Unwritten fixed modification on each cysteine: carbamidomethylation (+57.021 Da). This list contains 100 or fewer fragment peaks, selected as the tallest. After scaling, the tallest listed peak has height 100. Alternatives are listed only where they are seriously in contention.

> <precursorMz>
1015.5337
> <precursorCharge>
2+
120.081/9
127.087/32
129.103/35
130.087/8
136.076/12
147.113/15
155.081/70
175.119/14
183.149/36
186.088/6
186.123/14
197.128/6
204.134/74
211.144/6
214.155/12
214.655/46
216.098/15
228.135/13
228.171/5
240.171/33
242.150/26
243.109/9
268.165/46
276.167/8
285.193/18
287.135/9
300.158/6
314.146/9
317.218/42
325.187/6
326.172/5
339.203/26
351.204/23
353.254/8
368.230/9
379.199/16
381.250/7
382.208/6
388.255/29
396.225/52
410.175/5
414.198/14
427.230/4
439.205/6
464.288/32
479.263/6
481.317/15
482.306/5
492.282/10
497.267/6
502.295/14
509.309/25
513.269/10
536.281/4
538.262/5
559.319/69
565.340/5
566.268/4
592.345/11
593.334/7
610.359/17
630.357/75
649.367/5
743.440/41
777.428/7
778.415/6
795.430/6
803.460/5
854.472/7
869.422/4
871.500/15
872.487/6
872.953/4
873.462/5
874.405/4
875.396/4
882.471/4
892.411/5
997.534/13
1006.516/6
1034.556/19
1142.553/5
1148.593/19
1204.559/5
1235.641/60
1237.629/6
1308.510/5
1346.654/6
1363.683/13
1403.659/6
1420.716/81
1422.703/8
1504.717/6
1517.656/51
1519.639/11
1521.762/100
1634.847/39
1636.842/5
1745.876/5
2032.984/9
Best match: GPIQLTGQSNYQLAGNAIGK
Probability: 99%
Modifications: none | Precursor error: -3.2 ppm | Cleavages seen: 17 of 19 | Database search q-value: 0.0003 | Order not fixed by the main ion series: G1-P2, G7-Q8
What each peak is: 127.09 [a2]; 129.10 [y1-H2O]; 130.09 [y1-NH3]; 136.08 [Imm-Y]; 147.11 [y1]; 155.08 [b2]; 183.15 [int(PI-CO)]; 186.09 [int(GQ)]; 186.12 [y2-H2O]; 204.13 [y2]; 211.14 [int(PI)]; 214.16 [int(IQ-CO)]; 216.10 [int(QS)]; 240.17 [a3]; 242.15 [int(IQ)]; 243.11 [int(AGN)]; 268.17 [b3]; 287.14 [int(TGQ)]; 314.15 [int(AGNA)]; 317.22 [y3]; 339.20 [int(PIQ)]; 368.23 [a4]; 379.20 [b4-NH3]; 388.26 [y4]; 396.23 [b4]; 481.32 [a5]; 492.28 [b5-NH3]; 502.30 [y5]; 509.31 [b5]; 559.32 [y6]; 592.35 [b6-H2O]; 593.33 [b6-NH3]; 610.36 [b6]; 630.36 [y7]; 649.37 [b7-H2O]; 743.44 [y8]; 777.43 [b8-H2O]; 778.42 [b8-NH3]; 795.43 [b8]; 854.47 [y9-NH3]; 871.50 [y9]; 872.95 [y17-H2O^2]; 882.47 [b9]; 1034.56 [y10]; 1142.55 [b11-NH3]; 1235.64 [y12]; 1420.72 [y14]; 1521.76 [y15]; 1634.85 [y16]; 1745.88 [y17-NH3]

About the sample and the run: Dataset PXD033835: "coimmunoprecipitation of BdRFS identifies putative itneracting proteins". Sample from Brachypodium distachyon. Sample details: material: leaf; health: healthy; extract: co-immunoprecipitation eluate, in-gel trypsin digest. The protease here was trypsin. Note that the instrument was Q Exactive HF. Charge deconvolution was applied to those fragments whose charge was readable.